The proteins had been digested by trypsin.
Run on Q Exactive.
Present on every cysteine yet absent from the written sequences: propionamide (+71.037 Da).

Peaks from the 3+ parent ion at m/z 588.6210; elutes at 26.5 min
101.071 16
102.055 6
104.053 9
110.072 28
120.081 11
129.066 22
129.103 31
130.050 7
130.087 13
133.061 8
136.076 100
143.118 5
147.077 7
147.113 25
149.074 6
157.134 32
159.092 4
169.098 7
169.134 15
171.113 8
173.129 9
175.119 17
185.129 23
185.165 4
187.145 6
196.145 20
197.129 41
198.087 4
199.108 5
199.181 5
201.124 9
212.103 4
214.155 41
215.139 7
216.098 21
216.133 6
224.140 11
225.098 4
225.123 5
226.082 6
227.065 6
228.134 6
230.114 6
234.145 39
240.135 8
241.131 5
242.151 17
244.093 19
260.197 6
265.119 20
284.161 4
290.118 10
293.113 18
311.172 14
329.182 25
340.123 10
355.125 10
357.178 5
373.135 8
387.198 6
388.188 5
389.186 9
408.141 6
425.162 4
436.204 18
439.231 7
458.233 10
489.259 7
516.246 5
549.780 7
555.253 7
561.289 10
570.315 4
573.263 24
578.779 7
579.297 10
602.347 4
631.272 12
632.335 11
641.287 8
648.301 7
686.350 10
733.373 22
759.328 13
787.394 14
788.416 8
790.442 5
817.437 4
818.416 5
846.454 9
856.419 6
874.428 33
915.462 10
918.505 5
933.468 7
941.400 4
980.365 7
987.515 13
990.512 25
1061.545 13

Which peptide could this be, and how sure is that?
QIYEDQLSTLHSDSK (confident)

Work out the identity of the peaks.
101.071 [a1] | 102.055 [immonium E] | 110.072 [immonium H] | 129.103 [y1-H2O] | 130.087 [y1-NH3] | 136.076 [immonium Y] | 147.113 [y1] | 214.155 [a2] | 216.133 [y2-H2O] | 224.140 [b2-H2O] | 225.123 [b2-NH3] | 234.145 [y2] | 242.151 [b2] | 340.123 [int HSD] | 355.125 [int EDQ-H2O] | 357.178 [int DQL] | 373.135 [int EDQ] | 388.188 [b3-NH3] | 408.141 [int YED] | 436.204 [y4] | 439.231 [int STLH] | 516.246 [b4-H2O] | 549.780 [y10-NH3 2+] | 555.253 [y5-H2O] | 573.263 [y5] | 631.272 [b5-H2O] | 686.350 [y6] | 759.328 [b6-H2O] | 787.394 [y7] | 856.419 [y8-H2O] | 874.428 [y8] | 987.515 [y9]
Likely also present: LAGSLTAGDELK (2+, m/z 587.82): 185.129 [b2] | 260.197 [y2] | 329.182 [b4] | 561.289 [y5] | 733.373 [y7] | 846.454 [y8] | 990.512 [y10] | 1061.545 [y11]